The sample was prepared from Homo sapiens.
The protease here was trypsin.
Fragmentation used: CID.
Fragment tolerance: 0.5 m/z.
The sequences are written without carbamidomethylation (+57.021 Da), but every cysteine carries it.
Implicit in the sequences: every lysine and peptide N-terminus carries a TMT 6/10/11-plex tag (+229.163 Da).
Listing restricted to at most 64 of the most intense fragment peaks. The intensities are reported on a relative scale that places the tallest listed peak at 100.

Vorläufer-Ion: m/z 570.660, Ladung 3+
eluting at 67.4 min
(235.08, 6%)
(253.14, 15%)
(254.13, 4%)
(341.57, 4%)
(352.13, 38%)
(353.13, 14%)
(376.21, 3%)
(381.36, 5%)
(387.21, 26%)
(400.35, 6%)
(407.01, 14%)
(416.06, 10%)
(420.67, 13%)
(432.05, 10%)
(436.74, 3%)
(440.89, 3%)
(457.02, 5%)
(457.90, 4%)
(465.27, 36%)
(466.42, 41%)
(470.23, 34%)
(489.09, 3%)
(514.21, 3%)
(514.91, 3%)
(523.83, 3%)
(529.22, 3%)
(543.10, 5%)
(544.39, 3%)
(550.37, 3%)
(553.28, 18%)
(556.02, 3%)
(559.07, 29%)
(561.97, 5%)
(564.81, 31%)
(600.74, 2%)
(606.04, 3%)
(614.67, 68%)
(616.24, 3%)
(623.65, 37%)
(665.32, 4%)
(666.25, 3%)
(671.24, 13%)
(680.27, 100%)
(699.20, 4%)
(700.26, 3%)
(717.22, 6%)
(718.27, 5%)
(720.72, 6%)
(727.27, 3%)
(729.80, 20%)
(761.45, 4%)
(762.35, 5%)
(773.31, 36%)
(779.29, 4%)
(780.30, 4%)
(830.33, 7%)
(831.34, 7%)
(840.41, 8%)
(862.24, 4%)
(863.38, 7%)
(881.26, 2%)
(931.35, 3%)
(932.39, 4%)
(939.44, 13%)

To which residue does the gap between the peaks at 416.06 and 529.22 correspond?
Observed 113.16, residue mass 113.08, matched to leucine or isoleucine (L/I).

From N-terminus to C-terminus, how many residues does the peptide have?
Number of residues: 14.

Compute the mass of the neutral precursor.
1708.958 Da [(m/z − 1.00728) × 3].

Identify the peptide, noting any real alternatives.
1) DALSTLTNTVIVPH: firm, 99%

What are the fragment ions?
mz,ion
680.27,b11^2
466.42,b7^2
352.13,y3
623.65,b10^2
465.27,y4
729.80,b12^2
253.14,y2
671.24,b11-H2O^2 or b11-NH3^2
416.06,b2
432.05,y8-H2O^2 or y8-NH3^2
830.33,b6
717.22,b5
779.29,y7
665.32,y6
529.22,b3
931.35,b7
440.89,y8^2
616.24,b4